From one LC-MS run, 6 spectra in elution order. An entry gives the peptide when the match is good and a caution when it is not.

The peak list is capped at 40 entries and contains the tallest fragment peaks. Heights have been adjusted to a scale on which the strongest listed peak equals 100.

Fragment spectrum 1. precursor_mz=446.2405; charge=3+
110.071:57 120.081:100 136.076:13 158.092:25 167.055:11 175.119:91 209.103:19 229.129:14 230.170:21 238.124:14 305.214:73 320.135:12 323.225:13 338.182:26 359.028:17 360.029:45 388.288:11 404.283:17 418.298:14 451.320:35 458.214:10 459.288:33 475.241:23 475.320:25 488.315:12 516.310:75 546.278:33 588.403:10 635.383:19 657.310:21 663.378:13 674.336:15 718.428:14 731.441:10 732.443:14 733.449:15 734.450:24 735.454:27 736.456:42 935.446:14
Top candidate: (tmtpro)-PGGFQAHYR, 99%
Calculated monoisotopic mass: 1335.7009 Da | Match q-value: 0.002
Labelled peaks: [(120.08, "imm. F"), (175.12, "y1"), (516.31, "b3"), (305.21, "cleaved tag"), (110.07, "imm. H"), (546.28, "y4"), (459.29, "b2"), (338.18, "y2"), (158.09, "y1-17"), (475.24, "y3"), (657.31, "y5-17"), (635.38, "a4"), (209.10, "internal-AH"), (674.34, "y5"), (935.45, "y8"), (238.12, "y3^2+"), (136.08, "imm. Y"), (663.38, "b4"), (488.32, "a3"), (458.21, "y3-17")]

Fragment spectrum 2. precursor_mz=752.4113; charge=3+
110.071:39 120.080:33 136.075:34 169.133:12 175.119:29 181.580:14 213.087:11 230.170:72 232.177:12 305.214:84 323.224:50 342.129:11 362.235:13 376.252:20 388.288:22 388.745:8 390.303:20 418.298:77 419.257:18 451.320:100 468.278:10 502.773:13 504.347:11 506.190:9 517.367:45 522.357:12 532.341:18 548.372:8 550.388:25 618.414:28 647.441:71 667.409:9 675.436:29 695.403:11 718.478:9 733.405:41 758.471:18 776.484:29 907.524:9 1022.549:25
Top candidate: (tmtpro)-LVTGTMDAGN(deam)GGSAAPVK(tmtpro), 90%
Calculated monoisotopic mass: 2254.2124 Da
Labelled peaks: [(451.32, "y1"), (305.21, "cleaved tag"), (418.30, "b1"), (647.44, "y3"), (517.37, "b2"), (675.44, "b4"), (776.48, "b5"), (618.41, "b3"), (1022.55, "b7"), (550.39, "y2"), (390.30, "a1"), (758.47, "b5-18"), (907.52, "b6"), (718.48, "y4")]

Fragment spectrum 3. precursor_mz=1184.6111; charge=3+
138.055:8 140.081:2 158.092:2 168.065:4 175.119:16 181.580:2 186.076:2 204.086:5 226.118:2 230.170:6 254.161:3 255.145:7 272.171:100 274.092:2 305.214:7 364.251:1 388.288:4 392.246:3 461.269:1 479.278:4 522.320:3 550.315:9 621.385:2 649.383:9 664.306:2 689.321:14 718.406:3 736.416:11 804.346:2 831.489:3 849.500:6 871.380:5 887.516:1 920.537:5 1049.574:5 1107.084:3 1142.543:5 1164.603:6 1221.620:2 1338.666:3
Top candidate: (tmtpro)-SSAVSLAENGVMAEEK(tmtpro)PVPQLN(deam)GSTGDPR as its M+2 isotope, 90%
Calculated monoisotopic mass: 3548.8278 Da
Labelled peaks: [(272.17, "y2"), (175.12, "y1"), (689.32, "y7"), (736.42, "b5"), (649.38, "b4"), (550.32, "b3"), (255.15, "y2-17"), (305.21, "cleaved tag"), (849.50, "b6"), (1049.57, "b8"), (920.54, "b7"), (1142.54, "y11"), (479.28, "b2"), (392.25, "b1"), (718.41, "b5-18"), (831.49, "b6-18"), (1338.67, "y13"), (522.32, "a3"), (254.16, "y2-18"), (226.12, "internal-PQ"), (621.39, "a4"), (804.35, "y8"), (158.09, "y1-17"), (364.25, "a1"), (461.27, "b2-18")]

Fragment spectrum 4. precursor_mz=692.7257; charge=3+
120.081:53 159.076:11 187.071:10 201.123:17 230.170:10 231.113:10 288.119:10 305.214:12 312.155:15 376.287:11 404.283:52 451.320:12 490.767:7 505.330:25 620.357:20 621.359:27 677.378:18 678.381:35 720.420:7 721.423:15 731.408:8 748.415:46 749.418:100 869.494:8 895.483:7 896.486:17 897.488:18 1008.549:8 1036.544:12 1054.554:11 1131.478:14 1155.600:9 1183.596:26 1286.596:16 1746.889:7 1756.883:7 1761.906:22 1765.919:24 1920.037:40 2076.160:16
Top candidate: (tmtpro)-VAQSLC(cam)GEDLIIK(tmtpro), carrying a sodium ion in place of a proton (+21.982 Da) at an undetermined site, 35%; alternatively other, 65%
Labelled peaks: [(404.28, "b1"), (2076.16, "p"), (1286.60, "b9"), (305.21, "cleaved tag"), (451.32, "y1"), (376.29, "a1")]

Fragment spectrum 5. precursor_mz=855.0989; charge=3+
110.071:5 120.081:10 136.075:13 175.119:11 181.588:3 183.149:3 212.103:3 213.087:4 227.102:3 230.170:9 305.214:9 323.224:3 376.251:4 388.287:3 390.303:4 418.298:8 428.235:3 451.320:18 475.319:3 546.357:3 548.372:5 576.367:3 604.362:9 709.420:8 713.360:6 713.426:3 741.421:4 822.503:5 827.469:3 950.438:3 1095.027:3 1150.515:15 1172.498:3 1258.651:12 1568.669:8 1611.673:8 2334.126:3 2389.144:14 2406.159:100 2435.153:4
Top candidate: (tmtpro)-AIGYLIPLMDAEYANYYTR with a sodium ion in place of a proton (+21.982 Da); the site is not settled, 40%; alternatively other, 60%
Labelled peaks: [(1150.52, "y9"), (136.08, "imm. Y"), (175.12, "y1"), (305.21, "cleaved tag"), (709.42, "b4"), (1611.67, "y13-17"), (822.50, "b5"), (376.25, "b1"), (950.44, "y7"), (546.36, "b3")]

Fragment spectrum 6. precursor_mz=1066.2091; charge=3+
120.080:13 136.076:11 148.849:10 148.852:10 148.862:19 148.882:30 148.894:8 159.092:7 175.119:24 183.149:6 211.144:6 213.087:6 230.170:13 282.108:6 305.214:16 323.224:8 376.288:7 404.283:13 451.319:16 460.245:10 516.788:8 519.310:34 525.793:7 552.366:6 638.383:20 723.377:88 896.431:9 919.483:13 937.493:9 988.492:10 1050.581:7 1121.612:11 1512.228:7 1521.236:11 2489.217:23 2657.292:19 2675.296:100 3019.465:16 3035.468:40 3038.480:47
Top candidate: (tmtpro)-YGLPDSLAILSEMGEVTEGMMDTK(tmtpro) as its M+1 isotope, 90%
Calculated monoisotopic mass: 3194.6046 Da | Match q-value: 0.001
Labelled peaks: [(638.38, "b3"), (451.32, "y1"), (305.21, "cleaved tag"), (919.48, "b6-18"), (1121.61, "b8"), (136.08, "imm. Y"), (937.49, "b6"), (1050.58, "b7"), (552.37, "y2")]

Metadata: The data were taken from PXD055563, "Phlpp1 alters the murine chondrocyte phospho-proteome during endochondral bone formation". The sample comes from Mus musculus. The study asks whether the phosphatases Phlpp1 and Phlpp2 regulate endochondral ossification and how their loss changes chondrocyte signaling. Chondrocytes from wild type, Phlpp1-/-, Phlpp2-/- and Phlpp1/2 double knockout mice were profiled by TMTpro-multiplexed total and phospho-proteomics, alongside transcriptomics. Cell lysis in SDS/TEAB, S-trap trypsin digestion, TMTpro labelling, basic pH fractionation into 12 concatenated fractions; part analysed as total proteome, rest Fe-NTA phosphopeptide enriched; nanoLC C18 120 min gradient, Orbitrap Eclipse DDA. Experimental condition: material: chondrocytes; extract: total protein (unenriched); fraction: 06. Digested with trypsin.